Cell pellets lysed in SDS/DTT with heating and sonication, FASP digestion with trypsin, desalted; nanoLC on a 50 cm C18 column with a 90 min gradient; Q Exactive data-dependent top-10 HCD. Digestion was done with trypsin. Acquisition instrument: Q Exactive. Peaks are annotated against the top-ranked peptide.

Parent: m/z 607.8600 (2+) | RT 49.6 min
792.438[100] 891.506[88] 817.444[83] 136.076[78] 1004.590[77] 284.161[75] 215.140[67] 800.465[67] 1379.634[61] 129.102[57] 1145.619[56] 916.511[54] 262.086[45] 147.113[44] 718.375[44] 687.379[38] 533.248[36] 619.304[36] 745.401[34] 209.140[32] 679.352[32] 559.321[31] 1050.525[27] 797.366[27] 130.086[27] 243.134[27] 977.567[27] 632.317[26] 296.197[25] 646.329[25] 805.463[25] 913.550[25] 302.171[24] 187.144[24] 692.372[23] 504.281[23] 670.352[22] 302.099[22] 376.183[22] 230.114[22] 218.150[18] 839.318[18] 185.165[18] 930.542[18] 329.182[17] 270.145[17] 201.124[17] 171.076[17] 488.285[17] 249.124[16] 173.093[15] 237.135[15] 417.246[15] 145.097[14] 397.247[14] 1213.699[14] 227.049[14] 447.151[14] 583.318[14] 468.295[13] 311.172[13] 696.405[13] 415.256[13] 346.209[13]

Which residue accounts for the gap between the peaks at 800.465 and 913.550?
They sit 113.085 apart, and that matches leucine or isoleucine (L/I) (residue mass 113.084).

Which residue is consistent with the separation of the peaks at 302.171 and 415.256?
Gap of 113.085 observed, consistent with residue mass 113.084 for leucine or isoleucine (L/I).

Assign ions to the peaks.
y1-H2O = 129.102, y1-NH3 = 130.086, y1 = 147.113, b2-H2O = 171.076, b3-H2O = 284.161, b3 = 302.171, y4-NH3 = 329.182, y4 = 346.209, b4-H2O = 397.247, b4 = 415.256, y5 = 417.246, y6 = 488.285, y7 = 559.321, y8-NH3 = 670.352, y8 = 687.379, y9 = 800.465, y10 = 913.550

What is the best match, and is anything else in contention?
STLLLQAAAAAGK (prob. 98%)
Likely also present: TC(cam)VTLVTQVVVDKNDK (3+, m/z 606.99): b2 = 262.086, y3 = 376.183, y4 = 504.281, y5 = 619.304, y6 = 718.375, y7 = 817.444, y8 = 916.511, y10 = 1145.619